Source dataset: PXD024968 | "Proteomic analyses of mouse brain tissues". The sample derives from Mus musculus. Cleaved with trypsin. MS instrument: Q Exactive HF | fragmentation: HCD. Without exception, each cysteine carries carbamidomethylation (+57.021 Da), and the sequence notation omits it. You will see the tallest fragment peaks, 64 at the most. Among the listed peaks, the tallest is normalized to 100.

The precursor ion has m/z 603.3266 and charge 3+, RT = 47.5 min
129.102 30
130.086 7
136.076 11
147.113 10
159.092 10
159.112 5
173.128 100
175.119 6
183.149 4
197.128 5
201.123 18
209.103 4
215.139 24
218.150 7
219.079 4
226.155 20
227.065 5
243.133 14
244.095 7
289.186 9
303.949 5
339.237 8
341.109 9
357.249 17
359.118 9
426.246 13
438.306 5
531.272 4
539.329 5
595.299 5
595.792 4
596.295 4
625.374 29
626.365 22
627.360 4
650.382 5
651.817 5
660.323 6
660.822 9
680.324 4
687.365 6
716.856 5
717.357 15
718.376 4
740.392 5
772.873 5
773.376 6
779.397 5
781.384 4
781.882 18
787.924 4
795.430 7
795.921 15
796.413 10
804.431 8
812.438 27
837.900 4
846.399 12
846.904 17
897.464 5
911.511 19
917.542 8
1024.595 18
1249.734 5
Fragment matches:
y1 +K 147.113
y2 +A 218.150
y3 +A 289.186
y4 +H 426.246
y5 +I 539.329
y6 +S 626.365
y7 +W 812.438
y8 +V 911.511
y9 +L 1024.595
y11 +PK 1249.734
y11++ 625.374
y13++ +DD 740.392
y14++ +Q 804.431
b2 +SL 201.123
b8 897.464
b14++ 795.921
y1-H2O 129.102
y1-NH3 130.086
a2 173.128
int. HA 209.103
int. PK 226.155
int. QD 244.095
int. PKL 339.237
int. QDD 359.118
int. PKLV 438.306
imm W 159.092
Best hit: SLQDDPKLVWSIHAAK
Estimated probability: 0.99
Modified residues: none
Formula: C82H130N22O24
Mass error: -2.7 ppm
Share of listed intensity explained: 59%
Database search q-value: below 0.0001
From protein: Nebulin (Neb, A0A571BF58)
Measured neutral mass: 1806.958 Da